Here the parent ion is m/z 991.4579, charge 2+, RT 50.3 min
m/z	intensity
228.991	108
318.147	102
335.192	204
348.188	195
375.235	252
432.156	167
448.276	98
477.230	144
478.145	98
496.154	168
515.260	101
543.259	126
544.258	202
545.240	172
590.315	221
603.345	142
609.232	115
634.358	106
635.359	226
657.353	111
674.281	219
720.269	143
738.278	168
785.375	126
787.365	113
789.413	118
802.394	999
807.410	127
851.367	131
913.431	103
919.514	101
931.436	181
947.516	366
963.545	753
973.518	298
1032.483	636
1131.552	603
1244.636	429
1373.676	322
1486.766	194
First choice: SGM[+15.9949]GM[+15.9949]LEIVTEPDLENSK
Confidence in the match: 99%
Molecular formula: C81H136N20O33S2; Theoretical neutral mass: 1980.9020 Da; Precursor mass error: -0.4 ppm; Matched intensity: 63%; Backbone bonds with an ion: 10 of 17; Precursor neutral mass: 1980.901 Da; Order not fixed by the main ion series: S1-M5, P12-D13, N16-K18
Annotation:
228.991	108	?
318.147	102	int GM[+15.9949]L
335.192	204	?
348.188	195	y3
375.235	252	?
432.156	167	b5-CH4SO
448.276	98	?
477.230	144	y4
478.145	98	b5-H2O
496.154	168	b5
515.260	101	?
543.259	126	?
544.258	202	?
545.240	172	b6-CH4SO
590.315	221	y5
603.345	142	?
609.232	115	b6
634.358	106	?
635.359	226	?
657.353	111	?
674.281	219	b7-CH4SO
720.269	143	b7-H2O
738.278	168	b7
785.375	126	y7-NH3
787.365	113	b8-CH4SO
789.413	118	?
802.394	999	y7
807.410	127	?
851.367	131	b8
913.431	103	y8-H2O
919.514	101	?
931.436	181	y8
947.516	366	?
963.545	753	?
973.518	298	?
1032.483	636	y9
1131.552	603	y10
1244.636	429	y11
1373.676	322	y12
1486.766	194	y13

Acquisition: The sample: organism: Metallosphaera javensis; material: whole cells; treatment: none (host monoculture). Protein cleavage by trypsin. Acquisition details: instrument Orbitrap Exploris 480, fragmentation HCD.